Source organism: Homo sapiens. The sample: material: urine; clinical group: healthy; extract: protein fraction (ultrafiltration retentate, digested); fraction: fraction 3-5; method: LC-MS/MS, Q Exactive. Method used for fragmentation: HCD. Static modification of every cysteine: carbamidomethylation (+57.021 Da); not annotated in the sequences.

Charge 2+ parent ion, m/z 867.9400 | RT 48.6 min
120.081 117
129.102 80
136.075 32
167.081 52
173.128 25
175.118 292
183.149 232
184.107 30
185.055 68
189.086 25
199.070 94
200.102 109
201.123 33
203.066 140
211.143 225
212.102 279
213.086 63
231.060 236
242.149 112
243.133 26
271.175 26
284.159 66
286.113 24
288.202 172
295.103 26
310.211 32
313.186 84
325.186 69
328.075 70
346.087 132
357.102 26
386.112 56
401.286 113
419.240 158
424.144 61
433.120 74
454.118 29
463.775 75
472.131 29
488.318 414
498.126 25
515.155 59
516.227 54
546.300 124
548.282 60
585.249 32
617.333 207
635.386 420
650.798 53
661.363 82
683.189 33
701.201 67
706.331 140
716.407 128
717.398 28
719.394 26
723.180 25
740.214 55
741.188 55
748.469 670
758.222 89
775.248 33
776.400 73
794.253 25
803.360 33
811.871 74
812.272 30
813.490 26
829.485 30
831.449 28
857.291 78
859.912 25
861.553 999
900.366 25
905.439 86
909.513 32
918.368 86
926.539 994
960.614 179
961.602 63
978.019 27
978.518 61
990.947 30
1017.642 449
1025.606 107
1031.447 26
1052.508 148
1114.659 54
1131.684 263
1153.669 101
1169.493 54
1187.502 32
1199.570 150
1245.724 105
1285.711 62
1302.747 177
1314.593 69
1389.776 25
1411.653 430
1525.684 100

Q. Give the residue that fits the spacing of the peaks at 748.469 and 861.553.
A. That is a gap of 113.084, so it matches leucine or isoleucine (L/I) (residue mass 113.084).

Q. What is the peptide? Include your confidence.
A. DDDSGNNGVILFSILR 0.99

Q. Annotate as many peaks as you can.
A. {"175.12": "y(1)", "288.20": "y(2)", "401.29": "y(3)", "488.32": "y(4)", "635.39": "y(5)", "748.47": "y(6)", "861.55": "y(7)", "960.61": "y(8)", "1017.64": "y(9)", "1131.68": "y(10)", "1245.72": "y(11)", "1302.75": "y(12)", "1389.78": "y(13)", "231.06": "b(2)", "346.09": "b(3)", "433.12": "b(4)", "775.25": "b(8)", "271.18": "y(2)-NH3", "1114.66": "y(10)-NH3", "1285.71": "y(12)-NH3", "328.08": "b(3)-H2O", "472.13": "b(5)-H2O", "701.20": "b(7)-NH3", "758.22": "b(8)-NH3", "857.29": "b(9)-NH3", "203.07": "a(2)", "173.13": "SI-CO internal", "201.12": "SI internal", "286.11": "GNN internal", "120.08": "imm F"}

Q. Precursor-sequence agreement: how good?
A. The error is +4.0 ppm relative to the theoretical m/z of 867.9365.

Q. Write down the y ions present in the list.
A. y1, y2, y3, y4, y5, y6, y7, y8, y9, y10, y11, y12 and y13.

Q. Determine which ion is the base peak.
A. m/z 861.553 is identified as y(7), representing the last 7 residues (ILFSILR), charge 1+.

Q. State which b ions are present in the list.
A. b2, b3, b4 and b8.